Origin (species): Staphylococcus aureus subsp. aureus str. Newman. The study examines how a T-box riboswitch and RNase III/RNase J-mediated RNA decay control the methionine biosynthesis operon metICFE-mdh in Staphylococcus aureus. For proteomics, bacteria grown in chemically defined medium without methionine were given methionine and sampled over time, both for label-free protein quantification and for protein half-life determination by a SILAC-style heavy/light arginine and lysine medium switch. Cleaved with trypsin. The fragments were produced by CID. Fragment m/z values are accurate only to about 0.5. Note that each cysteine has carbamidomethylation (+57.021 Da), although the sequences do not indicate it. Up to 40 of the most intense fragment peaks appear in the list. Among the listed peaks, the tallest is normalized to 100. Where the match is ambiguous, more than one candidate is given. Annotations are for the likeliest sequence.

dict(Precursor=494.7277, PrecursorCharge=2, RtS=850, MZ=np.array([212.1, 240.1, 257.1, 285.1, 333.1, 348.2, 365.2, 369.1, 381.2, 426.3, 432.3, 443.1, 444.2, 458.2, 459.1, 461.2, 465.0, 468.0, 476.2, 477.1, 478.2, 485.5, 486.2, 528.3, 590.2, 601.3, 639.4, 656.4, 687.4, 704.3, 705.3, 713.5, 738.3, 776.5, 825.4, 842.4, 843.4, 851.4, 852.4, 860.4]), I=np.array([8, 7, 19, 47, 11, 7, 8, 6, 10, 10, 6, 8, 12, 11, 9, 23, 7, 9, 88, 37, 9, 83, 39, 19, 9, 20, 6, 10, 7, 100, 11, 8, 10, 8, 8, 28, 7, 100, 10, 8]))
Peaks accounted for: {"y3": 333.1, "y4": 461.2, "y5": 590.2, "y6": 704.3, "y7": 851.4, "y7^2": 426.3, "b2": 285.1, "b4": 528.3, "b5": 656.4, "b7": 842.4, "y4-17": 444.2, "y6-17": 687.4, "b3-18": 381.2, "b7-17": 825.4, "a2": 257.1, "p-18^2": 485.5, "y6 iso1": 705.3, "b7 iso1": 843.4, "y7 iso1": 852.4}
Sequence: HFNEQGEK
Estimated confidence: 0.99
Molecular formula: C42H61N13O15; Calculated monoisotopic mass: 987.4410 Da; Error: -0.2 ppm; Cleavages seen: 6 of 7; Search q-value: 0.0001; Taxon: Staphylococcus aureus